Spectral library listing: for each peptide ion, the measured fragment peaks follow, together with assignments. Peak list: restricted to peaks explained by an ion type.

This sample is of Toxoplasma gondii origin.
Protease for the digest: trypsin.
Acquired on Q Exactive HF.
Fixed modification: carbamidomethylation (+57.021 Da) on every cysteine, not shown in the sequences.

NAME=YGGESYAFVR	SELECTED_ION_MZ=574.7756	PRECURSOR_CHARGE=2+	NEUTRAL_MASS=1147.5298
#mz	RelativeIntensity	Ion
120.0808	47	immonium F
136.0757	100	immonium Y
175.1189	14	y1+
187.0710	12	internal GE
193.0960	12	a2+
221.0917	21	b2+
278.1122	13	b3+
655.3530	28	y5+
742.3884	39	y6+
928.4580	16	y8+
985.4619	41	y9+
Assignment confidence: 0.90

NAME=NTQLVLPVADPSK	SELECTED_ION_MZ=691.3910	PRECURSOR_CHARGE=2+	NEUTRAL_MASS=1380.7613
#mz	RelativeIntensity	Ion
101.0709	57	immonium Q
147.1123	20	y1+
188.1015	15	a2+
198.0851	18	b2-H2O+
216.0975	21	b2+
230.1115	18	internal TQ
326.1429	18	b3-H2O+
331.1946	62	y3+
344.1557	34	b3+
383.1884	33	internal PVAD
457.2386	32	b4+
713.3824	100	y7+
826.4589	54	y8+
925.5351	47	y9+
1038.6130	30	y10+
1039.6161	31	y10+ isotope
Assignment confidence: 0.99

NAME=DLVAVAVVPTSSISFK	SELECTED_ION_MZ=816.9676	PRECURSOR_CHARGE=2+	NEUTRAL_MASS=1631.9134
#mz	RelativeIntensity	Ion
130.0872	6	y1-NH3+
171.1131	9	internal VA
201.1232	18	a2+
229.1171	50	b2+
242.1494	10	internal AVA
270.1816	11	internal VAV
286.1401	16	internal PTS
328.1859	52	b3+
341.2178	17	internal VAVA
381.2127	15	y3+
385.2082	9	internal VPTS
399.2226	66	b4+
494.3016	7	y4+
498.2907	21	b5+
541.3303	12	a6+
569.3278	33	b6+
581.3188	8	y5+
668.3889	23	b7+
848.4576	8	y8-H2O+
866.4598	100	y8+
965.5300	40	y9+
1064.5950	30	y10+
1135.6292	50	y11+
1234.6951	12	y12+
Assignment confidence: 0.99

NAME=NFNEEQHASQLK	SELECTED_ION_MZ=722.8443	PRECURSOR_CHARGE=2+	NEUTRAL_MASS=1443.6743
#mz	RelativeIntensity	Ion
110.0713	6	immonium H
120.0814	35	immonium F
129.1027	29	y1-H2O+
130.0860	17	y1-NH3+
147.1127	30	y1+
216.0977	7	internal SQ
226.0832	7	internal NE-H2O
234.1234	100	a2+
244.0915	11	internal NE
245.0918	9	b2-NH3+
260.1975	24	y2+
262.1184	52	b2+
359.1329	12	b3-NH3+
373.1376	8	internal NEE
376.1589	13	b3+
388.2581	8	y3+
475.2883	37	y4+
488.1843	7	b4-NH3+
505.2018	9	b4+
546.3241	37	y5+
583.7771	11	y10-NH3++
592.2863	30	y10++
656.8174	6	y11-H2O++
657.3103	7	y11-NH3++
665.8215	20	y11++
683.3837	40	y6+
714.3301	28	parent-NH3++
793.4288	11	y7-H2O+
794.4056	19	y7-NH3+
811.4386	18	y7+
899.3552	14	b7+
922.4865	6	y8-H2O+
940.4914	25	y8+
970.3922	6	b8+
1051.5012	7	y9-H2O+
1057.4177	7	b9+
1069.5342	33	y9+
1166.5345	22	y10-NH3+
1168.4705	8	b10-NH3+
1183.5702	53	y10+
1185.5101	11	b10+
Assignment confidence: 0.99

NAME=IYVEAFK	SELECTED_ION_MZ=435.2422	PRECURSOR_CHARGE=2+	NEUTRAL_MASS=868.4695
#mz	RelativeIntensity	Ion
72.0813	21	immonium V
84.0447	6	immonium E-H2O
84.0811	11	immonium K-NH3
86.0968	100	immonium L/I
120.0807	32	immonium F
129.1023	17	y1-H2O+
130.0858	9	y1-NH3+
136.0756	47	immonium Y
147.1127	21	y1+
249.1598	33	a2+
277.1547	5	b2+
294.1810	13	y2+
300.1548	9	internal VEA
365.2181	11	y3+
463.2195	4	internal YVEA
494.2578	7	y4+
593.3287	28	y5+
756.3956	11	y6+
Assignment confidence: 0.99